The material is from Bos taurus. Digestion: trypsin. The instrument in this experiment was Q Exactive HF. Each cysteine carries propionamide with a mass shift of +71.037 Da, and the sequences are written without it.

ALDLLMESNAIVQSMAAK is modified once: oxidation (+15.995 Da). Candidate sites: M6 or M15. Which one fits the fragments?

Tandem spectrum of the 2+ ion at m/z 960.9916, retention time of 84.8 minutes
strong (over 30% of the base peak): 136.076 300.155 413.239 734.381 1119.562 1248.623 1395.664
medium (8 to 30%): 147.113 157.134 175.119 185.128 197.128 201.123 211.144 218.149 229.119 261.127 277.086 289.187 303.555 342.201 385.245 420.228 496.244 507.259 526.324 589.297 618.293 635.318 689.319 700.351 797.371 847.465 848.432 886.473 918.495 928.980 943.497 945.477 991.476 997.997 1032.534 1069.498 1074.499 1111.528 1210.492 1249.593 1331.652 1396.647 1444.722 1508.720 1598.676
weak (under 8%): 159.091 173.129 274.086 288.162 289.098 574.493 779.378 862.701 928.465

M6 accounts for y(7) at 734.381, y(11) at 1119.562 and y(12) at 1248.623, which M15 cannot do. The modification is placed on M6, which gives ALDLLM[Oxidation]ESNAIVQSMAAK.

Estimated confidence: almost certain
Fragment assignments: y(1) at 147.11; a(2) at 157.13; b(2) at 185.13; y(2)-NH3 at 201.12; y(2) at 218.15; int LD at 229.12; int LM[Oxidation] at 261.13; int M[Oxidation]E at 277.09; y(3) at 289.19; b(3) at 300.16; int LDL at 342.20; a(4) at 385.25; b(4) at 413.24; y(4) at 420.23; y(5) at 507.26; b(5) at 526.32; y(6)-NH3 at 618.29; y(6) at 635.32; y(13)-H2O^2+ at 689.32; y(7) at 734.38; y(8) at 847.47; y(9) at 918.50; y(10) at 1032.53; b(10) at 1074.50; y(11) at 1119.56; y(12) at 1248.62; y(13)-CH4SO at 1331.65; y(13) at 1395.66; y(14) at 1508.72